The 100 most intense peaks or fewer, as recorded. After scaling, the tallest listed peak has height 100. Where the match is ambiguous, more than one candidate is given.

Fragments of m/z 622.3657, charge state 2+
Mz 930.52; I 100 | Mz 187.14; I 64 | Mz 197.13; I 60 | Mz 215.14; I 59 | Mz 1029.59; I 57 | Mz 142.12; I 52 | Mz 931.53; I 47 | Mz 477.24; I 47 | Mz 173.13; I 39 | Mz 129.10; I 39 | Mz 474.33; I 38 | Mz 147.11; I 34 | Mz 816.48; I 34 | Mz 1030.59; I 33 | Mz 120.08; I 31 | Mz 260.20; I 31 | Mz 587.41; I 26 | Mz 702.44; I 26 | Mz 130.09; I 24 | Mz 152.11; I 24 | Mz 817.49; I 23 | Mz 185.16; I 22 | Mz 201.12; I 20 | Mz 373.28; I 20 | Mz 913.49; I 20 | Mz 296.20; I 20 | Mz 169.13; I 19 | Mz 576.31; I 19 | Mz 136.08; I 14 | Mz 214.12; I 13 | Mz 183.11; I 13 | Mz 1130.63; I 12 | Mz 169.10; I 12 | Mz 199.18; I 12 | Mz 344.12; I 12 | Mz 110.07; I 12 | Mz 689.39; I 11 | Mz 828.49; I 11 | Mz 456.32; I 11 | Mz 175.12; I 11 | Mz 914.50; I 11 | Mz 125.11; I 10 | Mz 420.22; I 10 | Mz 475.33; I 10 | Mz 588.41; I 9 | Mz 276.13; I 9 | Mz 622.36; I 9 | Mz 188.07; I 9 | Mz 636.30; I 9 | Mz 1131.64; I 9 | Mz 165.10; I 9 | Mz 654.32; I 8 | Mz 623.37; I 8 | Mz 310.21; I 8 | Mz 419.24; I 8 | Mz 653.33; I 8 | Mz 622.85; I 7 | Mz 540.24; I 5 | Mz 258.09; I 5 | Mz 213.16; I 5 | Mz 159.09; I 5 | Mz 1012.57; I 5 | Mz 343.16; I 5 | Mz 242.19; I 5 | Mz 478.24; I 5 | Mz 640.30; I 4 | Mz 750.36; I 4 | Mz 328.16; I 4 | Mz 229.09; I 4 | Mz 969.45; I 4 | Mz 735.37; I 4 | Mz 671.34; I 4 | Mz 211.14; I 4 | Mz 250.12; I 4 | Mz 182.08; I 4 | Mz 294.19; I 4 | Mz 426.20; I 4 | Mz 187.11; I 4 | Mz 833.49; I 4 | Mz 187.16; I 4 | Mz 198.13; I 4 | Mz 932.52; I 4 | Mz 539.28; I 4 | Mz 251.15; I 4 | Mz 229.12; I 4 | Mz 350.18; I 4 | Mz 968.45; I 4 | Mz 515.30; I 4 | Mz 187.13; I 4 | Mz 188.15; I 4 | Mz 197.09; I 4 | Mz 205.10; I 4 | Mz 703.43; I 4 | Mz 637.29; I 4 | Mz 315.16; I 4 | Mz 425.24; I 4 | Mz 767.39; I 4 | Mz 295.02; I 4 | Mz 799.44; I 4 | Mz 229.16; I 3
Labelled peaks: {"147.11": "y1", "260.20": "y2", "373.28": "y3", "474.33": "y4", "587.41": "y5", "702.44": "y6", "816.48": "y7", "930.52": "y8", "1029.59": "y9", "515.30": "y9 2+", "215.14": "b2", "129.10": "y1-H2O", "130.09": "y1-NH3", "242.19": "y2-H2O", "456.32": "y4-H2O", "913.49": "y8-NH3", "1012.57": "y9-NH3", "197.13": "b2-H2O", "296.20": "b3-H2O", "187.14": "a2", "622.36": "precursor 2+", "173.13": "int(TV-CO)", "183.11": "int(TV-H2O)", "201.12": "int(TV)", "214.12": "int(VN)", "229.09": "int(NN)", "229.12": "int(DI)", "315.16": "int(TVN)", "328.16": "int(VNN)", "343.16": "int(NDI)", "344.12": "int(NND)", "188.15": "a2 iso1", "198.13": "b2-H2O iso1", "475.33": "y4 iso1", "817.49": "y7 iso1", "914.50": "y8-NH3 iso1", "931.53": "y8 iso1", "932.52": "y8 iso2", "1030.59": "y9 iso1"}
Matches:
#1 LTVNNDITLLK [confident]
Modifications: none
Formula: C55H98N14O18
Monoisotopic mass: 1242.7184 Da
Mass error: -1.2 ppm
Matched intensity: 63%
Backbone bonds with an ion: 9 of 10

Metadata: The sample was prepared from Homo sapiens. The technique used to fragment the peptides was HCD.